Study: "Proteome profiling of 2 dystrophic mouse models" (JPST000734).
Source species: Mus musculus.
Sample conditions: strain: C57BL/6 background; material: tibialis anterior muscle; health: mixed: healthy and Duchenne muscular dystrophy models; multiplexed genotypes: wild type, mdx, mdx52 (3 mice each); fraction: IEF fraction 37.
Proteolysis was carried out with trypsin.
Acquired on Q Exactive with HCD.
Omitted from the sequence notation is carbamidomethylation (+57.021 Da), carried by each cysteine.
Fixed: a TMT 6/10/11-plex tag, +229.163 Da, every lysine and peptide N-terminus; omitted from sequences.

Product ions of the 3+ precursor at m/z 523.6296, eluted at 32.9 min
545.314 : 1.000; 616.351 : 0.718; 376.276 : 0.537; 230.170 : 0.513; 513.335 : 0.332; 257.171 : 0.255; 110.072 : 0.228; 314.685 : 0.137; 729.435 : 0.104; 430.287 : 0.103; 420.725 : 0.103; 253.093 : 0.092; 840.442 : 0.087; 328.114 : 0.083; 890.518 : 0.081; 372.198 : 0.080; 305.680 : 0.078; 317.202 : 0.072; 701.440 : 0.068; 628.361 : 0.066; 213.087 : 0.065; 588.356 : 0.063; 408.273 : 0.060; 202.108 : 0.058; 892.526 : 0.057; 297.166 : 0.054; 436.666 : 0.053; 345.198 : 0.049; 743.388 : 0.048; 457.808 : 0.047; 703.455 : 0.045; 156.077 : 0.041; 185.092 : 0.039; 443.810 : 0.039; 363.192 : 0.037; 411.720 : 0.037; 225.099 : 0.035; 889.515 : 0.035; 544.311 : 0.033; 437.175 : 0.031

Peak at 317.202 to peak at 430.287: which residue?
The difference is 113.085, which corresponds to leucine or isoleucine (L/I), residue mass 113.084.

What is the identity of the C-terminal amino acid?
Lysine (K).

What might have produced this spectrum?
  SLDAIPDN(deam)HK - firm, 99%

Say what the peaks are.
110.072 is immonium H, 185.092 is int PD-CO, 213.087 is int PD, 225.099 is int N(deam)H-CO, 230.170 is intact tag, 253.093 is int N(deam)H, 257.171 is y2^2, 314.685 is y3^2, 317.202 is b1, 328.114 is int PDN(deam), 363.192 is y4-H2O^2, 372.198 is y4^2, 376.276 is y1, 411.720 is y5-H2O^2, 420.725 is y5^2, 430.287 is b2, 513.335 is y2, 545.314 is b3, 588.356 is a4, 616.351 is b4, 628.361 is y3, 701.440 is a5, 729.435 is b5, 743.388 is y4, 840.442 is y5

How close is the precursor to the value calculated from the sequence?
The computed m/z is 523.6277; the error is therefore +3.7 ppm.

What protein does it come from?
F-actin-capping protein subunit beta (Capzb, P47757), residues 245 to 254.

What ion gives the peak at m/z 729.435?
Identity of m/z 729.435: b5 - the first 5 residues (SLDAI), charge 1+.

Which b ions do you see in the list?
b1, b2, b3, b4 and b5.